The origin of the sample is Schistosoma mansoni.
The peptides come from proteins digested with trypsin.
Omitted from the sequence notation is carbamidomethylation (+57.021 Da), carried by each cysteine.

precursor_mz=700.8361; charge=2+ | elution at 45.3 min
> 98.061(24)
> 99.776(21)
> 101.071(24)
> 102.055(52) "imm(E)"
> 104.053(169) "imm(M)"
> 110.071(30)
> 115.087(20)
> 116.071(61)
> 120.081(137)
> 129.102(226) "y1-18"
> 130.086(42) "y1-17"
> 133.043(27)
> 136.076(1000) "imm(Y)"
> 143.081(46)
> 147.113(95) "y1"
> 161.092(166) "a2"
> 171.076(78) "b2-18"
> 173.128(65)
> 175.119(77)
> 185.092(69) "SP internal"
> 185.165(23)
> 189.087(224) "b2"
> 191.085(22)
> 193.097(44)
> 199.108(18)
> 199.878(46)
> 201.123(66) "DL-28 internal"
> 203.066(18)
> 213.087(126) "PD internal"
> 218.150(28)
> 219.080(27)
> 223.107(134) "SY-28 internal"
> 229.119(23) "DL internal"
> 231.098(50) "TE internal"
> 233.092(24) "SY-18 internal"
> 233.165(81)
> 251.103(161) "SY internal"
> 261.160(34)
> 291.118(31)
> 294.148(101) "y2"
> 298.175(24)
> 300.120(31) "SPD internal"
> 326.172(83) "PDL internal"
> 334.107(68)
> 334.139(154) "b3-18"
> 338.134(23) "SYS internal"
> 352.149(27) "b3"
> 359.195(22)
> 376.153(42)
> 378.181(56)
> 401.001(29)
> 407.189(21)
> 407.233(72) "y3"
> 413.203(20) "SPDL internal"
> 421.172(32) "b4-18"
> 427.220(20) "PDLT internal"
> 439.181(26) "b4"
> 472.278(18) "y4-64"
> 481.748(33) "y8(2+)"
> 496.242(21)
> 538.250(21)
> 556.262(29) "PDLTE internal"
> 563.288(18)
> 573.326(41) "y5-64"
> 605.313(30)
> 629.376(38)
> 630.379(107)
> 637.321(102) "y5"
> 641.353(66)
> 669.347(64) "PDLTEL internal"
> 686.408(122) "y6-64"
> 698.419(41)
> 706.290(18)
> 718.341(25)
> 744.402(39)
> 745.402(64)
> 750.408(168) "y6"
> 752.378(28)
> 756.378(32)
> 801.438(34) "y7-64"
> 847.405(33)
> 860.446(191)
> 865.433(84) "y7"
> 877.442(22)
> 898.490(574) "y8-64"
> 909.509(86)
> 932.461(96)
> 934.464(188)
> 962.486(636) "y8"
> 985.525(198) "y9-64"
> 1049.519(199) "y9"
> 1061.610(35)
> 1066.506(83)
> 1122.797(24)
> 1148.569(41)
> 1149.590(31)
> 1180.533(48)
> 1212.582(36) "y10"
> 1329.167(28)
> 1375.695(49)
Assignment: TSYSPDLTELM[Oxidation]K (99%)
Modifications: oxidation on M11; Chemical formula: C60H97N13O23S; Theoretical neutral mass: 1399.6541 Da; Precursor error: +2.5 ppm; Intensity explained: 68%; Backbone bonds with an ion: 9 of 11; Measured neutral mass: 1399.658 Da